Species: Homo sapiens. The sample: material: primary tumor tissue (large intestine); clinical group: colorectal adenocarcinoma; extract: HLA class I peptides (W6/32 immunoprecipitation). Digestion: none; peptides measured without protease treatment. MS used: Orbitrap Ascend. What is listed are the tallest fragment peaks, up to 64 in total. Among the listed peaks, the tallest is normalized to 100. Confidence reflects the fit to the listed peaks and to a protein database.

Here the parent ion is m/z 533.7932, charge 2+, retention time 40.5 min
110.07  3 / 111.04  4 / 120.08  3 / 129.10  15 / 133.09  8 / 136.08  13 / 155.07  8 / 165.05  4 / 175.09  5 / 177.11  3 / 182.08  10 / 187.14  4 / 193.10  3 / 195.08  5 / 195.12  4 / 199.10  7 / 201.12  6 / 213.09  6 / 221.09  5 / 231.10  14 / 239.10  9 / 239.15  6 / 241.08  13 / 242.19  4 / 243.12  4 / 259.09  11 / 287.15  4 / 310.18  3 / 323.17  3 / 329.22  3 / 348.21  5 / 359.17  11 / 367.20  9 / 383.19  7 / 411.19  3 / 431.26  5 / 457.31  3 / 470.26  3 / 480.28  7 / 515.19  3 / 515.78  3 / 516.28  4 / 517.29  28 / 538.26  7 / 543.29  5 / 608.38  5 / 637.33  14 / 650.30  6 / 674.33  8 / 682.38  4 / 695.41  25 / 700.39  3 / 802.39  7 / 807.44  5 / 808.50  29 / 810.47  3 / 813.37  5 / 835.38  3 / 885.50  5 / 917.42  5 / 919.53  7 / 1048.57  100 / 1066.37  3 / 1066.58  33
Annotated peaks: immonium Y 136.08, y(1) 182.08, y(2)-18 221.09, a(2) 231.10, y(2) 239.10, b(2)-18 241.08, b(2) 259.09, ISK internal 329.22, y(6)^2 348.21, y(3) 367.20, SKLK internal 457.31, y(4) 480.28, y(5) 608.38, b(6)-18 682.38, y(6) 695.41, b(6) 700.39, y(7) 808.50, b(7)-18 810.47, b(8) 885.50, y(8)-18 919.53, prec 1066.58
Possible sequences:
1. EEISKLKGY (confidence 99%)
Modifications: none
Chemical formula: C48H79N11O16
Calculated monoisotopic mass: 1065.5706 Da
Precursor mass error: +1.1 ppm
Bonds covered: 7 of 8
From protein: Zinc finger E-box-binding homeobox 2 (ZEB2, O60315)
Position in protein: 481-489
Stretches of unproven order: none